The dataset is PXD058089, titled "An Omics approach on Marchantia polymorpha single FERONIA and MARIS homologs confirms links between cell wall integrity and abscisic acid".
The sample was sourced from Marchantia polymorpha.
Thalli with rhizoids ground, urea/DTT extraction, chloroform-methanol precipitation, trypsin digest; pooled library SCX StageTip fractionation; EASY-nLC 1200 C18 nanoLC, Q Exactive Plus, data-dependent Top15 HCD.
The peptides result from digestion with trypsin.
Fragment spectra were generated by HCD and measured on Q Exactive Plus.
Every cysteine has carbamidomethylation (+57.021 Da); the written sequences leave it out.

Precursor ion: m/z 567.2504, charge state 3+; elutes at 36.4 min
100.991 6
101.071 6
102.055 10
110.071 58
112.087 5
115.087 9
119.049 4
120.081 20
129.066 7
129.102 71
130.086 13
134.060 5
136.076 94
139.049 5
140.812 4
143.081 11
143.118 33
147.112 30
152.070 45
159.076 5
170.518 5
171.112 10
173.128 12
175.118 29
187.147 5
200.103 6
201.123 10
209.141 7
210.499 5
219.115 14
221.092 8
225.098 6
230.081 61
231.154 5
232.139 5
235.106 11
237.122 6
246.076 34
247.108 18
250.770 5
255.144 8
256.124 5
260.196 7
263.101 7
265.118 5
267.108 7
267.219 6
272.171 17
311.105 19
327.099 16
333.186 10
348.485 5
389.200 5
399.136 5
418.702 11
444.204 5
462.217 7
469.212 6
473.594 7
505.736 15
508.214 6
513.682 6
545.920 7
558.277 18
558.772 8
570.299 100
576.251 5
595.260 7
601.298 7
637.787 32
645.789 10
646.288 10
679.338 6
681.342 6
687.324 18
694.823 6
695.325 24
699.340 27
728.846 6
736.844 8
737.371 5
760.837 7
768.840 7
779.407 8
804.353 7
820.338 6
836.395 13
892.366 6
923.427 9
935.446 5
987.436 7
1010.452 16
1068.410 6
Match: unidentified